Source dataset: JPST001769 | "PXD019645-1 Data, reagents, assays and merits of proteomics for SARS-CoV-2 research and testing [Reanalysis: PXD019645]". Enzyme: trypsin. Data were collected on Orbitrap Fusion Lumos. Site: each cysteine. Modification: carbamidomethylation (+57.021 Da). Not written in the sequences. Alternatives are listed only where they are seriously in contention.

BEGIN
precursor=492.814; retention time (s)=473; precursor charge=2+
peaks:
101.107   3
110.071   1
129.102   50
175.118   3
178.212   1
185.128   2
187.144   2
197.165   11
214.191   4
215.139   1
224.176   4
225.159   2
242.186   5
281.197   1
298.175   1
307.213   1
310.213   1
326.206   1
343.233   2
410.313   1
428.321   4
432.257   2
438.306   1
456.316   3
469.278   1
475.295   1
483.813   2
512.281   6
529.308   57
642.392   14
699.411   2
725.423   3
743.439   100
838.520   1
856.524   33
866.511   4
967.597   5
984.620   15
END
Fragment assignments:
a1 101.107
y1 175.118
int IT-CO 187.144
a2 214.191
int IT 215.139
b2-H2O 224.176
b2-NH3 225.159
b2 242.186
int LPS 298.175
b3-NH3 326.206
b3 343.233
a4 428.321
y4 432.257
b4-H2O 438.306
b4 456.316
y5-NH3 512.281
y5 529.308
y6 642.392
y7-H2O 725.423
y7 743.439
y8-H2O 838.520
y8 856.524
precursor 984.620
Hits:
1) KITLPSIGR (very high, 99%)
Theoretical neutral mass: 983.6128 Da; Intensity explained: 76%; Backbone bonds with an ion: 6 of 8; Stretches of unproven order: S6-G8